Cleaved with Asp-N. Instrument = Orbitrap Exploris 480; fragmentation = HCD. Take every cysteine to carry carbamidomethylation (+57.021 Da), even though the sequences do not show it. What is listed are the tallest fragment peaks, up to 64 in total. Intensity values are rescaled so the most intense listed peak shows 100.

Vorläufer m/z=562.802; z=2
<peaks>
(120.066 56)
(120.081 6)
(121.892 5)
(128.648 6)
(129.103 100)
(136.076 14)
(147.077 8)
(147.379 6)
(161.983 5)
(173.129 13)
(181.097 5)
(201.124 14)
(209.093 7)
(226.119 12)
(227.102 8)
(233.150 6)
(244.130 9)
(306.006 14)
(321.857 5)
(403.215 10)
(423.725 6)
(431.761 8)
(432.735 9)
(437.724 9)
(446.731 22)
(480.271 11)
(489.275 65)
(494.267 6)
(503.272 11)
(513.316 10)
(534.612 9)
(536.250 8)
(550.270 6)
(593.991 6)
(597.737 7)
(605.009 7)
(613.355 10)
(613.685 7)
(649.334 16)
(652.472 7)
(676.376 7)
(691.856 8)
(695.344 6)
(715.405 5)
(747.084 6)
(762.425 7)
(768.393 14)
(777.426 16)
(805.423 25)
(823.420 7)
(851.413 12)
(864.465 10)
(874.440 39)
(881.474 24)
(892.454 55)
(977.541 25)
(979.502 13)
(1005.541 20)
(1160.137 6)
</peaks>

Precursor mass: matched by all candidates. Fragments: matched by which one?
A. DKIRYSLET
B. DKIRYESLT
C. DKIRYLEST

Which one? B, DKIRYESLT.

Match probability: 0.99
Peaks accounted for:
- 120.066: y1
- 233.150: y2
- 768.393: y6
- 881.474: y7
- 244.130: b2
- 513.316: b4
- 676.376: b5
- 805.423: b6
- 403.215: b6++
- 892.454: b7
- 446.731: b7++
- 1005.541: b8
- 503.272: b8++
- 226.119: b2-H2O
- 227.102: b2-NH3
- 874.440: b7-H2O
- 437.724: b7-H2O++
- 494.267: b8-H2O++
- 777.426: a6
- 864.465: a7
- 977.541: a8
- 173.129: int SL-CO
- 201.124: int SL
- 536.250: int RYES
- 136.076: Y immonium